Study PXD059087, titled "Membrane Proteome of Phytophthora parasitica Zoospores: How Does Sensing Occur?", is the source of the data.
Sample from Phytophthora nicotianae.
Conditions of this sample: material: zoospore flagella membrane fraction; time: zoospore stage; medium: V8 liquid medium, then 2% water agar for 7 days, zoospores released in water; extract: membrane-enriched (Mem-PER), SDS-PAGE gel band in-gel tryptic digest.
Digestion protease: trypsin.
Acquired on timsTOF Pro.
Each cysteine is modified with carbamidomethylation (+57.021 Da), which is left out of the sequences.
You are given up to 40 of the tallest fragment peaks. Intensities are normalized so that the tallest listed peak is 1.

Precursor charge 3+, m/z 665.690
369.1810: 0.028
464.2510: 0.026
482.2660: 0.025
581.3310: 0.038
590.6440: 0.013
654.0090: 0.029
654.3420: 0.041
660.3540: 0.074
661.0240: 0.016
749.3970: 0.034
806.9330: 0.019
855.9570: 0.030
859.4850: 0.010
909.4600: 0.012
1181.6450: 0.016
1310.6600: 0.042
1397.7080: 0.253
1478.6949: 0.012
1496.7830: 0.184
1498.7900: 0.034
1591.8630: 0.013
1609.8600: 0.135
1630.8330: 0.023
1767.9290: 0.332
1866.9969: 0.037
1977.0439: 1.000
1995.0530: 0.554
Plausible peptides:
* QVGTLVSEQGHGVDQIVTK: 99%
Mods: none | Calculated monoisotopic mass: 1994.0433 Da | Bonds covered: 7 of 18 | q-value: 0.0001 | Order taken from the database: S7-H11, G12-K19
Peaks accounted for: 369.18 -> b4-NH3 | 482.27 -> b5-NH3 | 581.33 -> b6-NH3 | 855.96 -> y16²⁺ | 859.49 -> y8 | 1397.71 -> y13 | 1496.78 -> y14 | 1609.86 -> y15 | 1630.83 -> b16-H2O | 1767.93 -> y17 | 1867.00 -> y18 | 1995.05 -> parent